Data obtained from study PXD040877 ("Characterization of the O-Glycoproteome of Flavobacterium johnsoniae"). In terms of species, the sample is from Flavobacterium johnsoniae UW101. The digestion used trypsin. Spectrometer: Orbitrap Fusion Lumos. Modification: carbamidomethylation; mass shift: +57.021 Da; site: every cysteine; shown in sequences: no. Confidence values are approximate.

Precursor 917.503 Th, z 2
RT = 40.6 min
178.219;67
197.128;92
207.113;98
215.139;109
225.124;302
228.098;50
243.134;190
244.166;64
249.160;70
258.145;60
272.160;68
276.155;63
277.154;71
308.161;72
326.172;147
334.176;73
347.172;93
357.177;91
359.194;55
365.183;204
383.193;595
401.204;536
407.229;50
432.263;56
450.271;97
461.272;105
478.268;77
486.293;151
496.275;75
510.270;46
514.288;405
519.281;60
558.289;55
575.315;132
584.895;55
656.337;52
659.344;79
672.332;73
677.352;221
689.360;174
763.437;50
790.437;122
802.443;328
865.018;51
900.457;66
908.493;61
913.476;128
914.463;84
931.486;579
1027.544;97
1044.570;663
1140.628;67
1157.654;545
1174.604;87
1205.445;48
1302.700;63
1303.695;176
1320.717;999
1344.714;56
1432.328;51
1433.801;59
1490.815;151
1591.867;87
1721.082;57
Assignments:
ion	m/z
y2+ +EK	276.155
y4+ +GK	461.272
y5+ +N	575.315
y6+ +N	689.360
y7+ +L	802.443
y8+ +E	931.486
y9+ +I	1044.570
y10+ +L	1157.654
y11+ +Y	1320.717
y12+ +I	1433.801
y13+ +G	1490.815
y14+ +T	1591.867
b2+ +[+42.0106]-LS	243.134
b4+ +TG	401.204
b5+ +I	514.288
b6+ +Y	677.352
b7+ +L	790.437
y2-H2O+	258.145
y5-NH3+	558.289
y6-NH3+	672.332
y8-H2O+	913.476
y8-NH3+	914.463
y9-NH3+	1027.544
y10-NH3+	1140.628
y11-H2O+	1302.700
y11-NH3+	1303.695
b2-H2O+	225.124
b3-H2O+	326.172
b4-H2O+	383.193
b5-H2O+	496.275
b6-H2O+	659.344
a2+	215.139
a5+	486.293
prec-H2O++	908.493
IY-CO internal	249.160
TGI internal	272.160
IY internal	277.154
GIY internal	334.176
ELN internal	357.177
STGI internal	359.194
YLIE internal	519.281
Proposed peptides:
1) [+42.0106]-LSTGIYLIELNNGKEK: 90%
Formula: C82H136N20O27
Calculated monoisotopic mass: 1832.9884 Da
Cleavages seen: 12 of 15
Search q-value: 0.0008
Taxon: Flavobacterium johnsoniae
Precursor neutral mass: 1832.991 Da